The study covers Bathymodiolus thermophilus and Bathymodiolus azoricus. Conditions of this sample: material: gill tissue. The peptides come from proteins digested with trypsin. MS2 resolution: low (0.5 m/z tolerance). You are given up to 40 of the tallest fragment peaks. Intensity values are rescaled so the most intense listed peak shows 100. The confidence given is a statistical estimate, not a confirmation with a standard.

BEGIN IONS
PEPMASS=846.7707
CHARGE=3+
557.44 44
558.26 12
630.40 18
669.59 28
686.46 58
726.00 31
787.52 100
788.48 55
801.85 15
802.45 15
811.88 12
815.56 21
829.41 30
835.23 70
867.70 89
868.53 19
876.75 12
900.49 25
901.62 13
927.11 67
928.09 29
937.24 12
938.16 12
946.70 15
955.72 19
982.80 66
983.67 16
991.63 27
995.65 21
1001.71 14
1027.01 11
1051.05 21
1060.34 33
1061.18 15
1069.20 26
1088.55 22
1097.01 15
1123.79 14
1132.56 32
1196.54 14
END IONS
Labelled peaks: y(5) at 557.44; y(6) at 686.46; y(7) at 787.52; y(8) at 900.49; y(9) at 1001.71; y(10) at 1088.55; y(19)^2 at 1069.20; b(6) at 630.40; b(8) at 815.56; b(12)^2 at 669.59; b(13)^2 at 726.00; b(16)^2 at 876.75; b(17)^2 at 927.11; b(18)^2 at 991.63; b(21)^2 at 1132.56; b(22)^2 at 1196.54; y(18)-H2O^2 at 995.65; b(16)-H2O^2 at 867.70; b(18)-H2O^2 at 982.80; y(5) iso1 at 558.26; y(7) iso1 at 788.48; y(8) iso1 at 901.62
Peptide: NSSIEVNAPYVYLSTLTEPLAEK (confidence 0.90)
Mass error: +0.1 ppm | Share of listed intensity explained: 68% | Backbone bonds with an ion: 12 of 22 | Stretches of unproven order: N1-I4, E5-V6, N7-A8, P9-Y12, P19-A21